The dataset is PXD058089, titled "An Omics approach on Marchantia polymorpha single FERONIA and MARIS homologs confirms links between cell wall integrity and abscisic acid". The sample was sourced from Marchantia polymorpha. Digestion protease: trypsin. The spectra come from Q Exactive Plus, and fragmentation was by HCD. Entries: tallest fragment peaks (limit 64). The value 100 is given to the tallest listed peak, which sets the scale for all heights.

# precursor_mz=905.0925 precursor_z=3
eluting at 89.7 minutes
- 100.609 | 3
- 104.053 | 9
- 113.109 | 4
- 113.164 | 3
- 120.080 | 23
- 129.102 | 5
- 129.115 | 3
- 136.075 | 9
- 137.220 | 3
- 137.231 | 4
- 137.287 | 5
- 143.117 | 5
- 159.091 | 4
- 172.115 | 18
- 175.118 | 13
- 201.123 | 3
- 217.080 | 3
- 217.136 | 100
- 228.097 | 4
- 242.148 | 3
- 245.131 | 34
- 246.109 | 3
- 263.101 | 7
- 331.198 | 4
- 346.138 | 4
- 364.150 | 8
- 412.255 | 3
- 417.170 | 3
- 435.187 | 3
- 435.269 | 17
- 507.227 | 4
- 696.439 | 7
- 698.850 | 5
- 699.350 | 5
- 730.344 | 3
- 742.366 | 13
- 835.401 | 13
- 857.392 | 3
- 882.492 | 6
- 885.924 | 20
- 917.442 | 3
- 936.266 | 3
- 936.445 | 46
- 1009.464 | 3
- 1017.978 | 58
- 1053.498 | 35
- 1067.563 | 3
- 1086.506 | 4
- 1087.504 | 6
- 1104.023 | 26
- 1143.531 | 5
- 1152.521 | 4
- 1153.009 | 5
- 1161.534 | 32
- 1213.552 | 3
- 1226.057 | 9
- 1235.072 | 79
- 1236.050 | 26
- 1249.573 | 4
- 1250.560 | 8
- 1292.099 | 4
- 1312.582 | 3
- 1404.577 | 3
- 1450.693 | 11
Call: MIFDTAYTTGESPRPEFYGDLFR 99%
Modified residues: none; Molecular formula: C124H177N29O38S; Precursor mass error: +1.0 ppm; Matched intensity: 77%; Bonds covered: 14 of 22; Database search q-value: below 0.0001; Source protein: Uncharacterized protein (AXG93_209s1050, A0A176VHA8); Protein positions: 267-289; Species: Marchantia polymorpha; Neutral mass: 2712.256 Da
Labelled peaks:
ion	m/z
y1+	175.118
y3+	435.269
y7+	917.442
y9+	1143.531
y11++	698.850
y12++	742.366
y14++	835.401
y15++	885.924
y16++	936.445
y17++	1017.978
y18++	1053.498
y19++	1104.023
y20++	1161.534
y21++	1235.072
b2+	245.131
b4+	507.227
y17-NH3++	1009.464
y20-H2O++	1152.521
y20-NH3++	1153.009
y21-H2O++	1226.057
a2+	217.136
DT internal	217.080
FD internal	263.101
FDT-H2O internal	346.138
FDT internal	364.150
FDTA internal	435.187
immonium M	104.053
immonium F	120.080
immonium Y	136.075
y11++ isotope	699.350